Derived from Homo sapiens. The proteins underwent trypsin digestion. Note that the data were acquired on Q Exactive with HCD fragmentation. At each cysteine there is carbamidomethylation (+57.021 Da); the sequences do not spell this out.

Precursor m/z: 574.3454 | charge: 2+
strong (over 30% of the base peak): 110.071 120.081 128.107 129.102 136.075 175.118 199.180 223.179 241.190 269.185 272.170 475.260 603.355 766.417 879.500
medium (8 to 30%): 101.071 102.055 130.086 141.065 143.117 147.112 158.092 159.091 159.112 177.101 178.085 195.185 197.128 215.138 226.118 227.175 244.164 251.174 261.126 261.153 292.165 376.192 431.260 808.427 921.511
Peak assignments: a1+ (128.107), a2+ (241.190), y6+ (766.417), y7+ (879.500), y1+ (175.118), b2+ (269.185), immonium Y (136.075), y4+ (475.260), y5+ (603.355), internal LI-CO (199.180), b2-H2O+ (251.174), internal LI (227.175), y3+ (376.192), y1-NH3+ (158.092), internal YK (292.165)
Likeliest peptide: [+42.0106]-LLIYKVSNR
Confidence: strong
Molecular formula: C53H90N14O14; Calculated monoisotopic mass: 1146.6761 Da; Share of listed intensity explained: 51%; Bonds covered: 6 of 8; Organism: Homo sapiens; Neutral mass: 1146.676 Da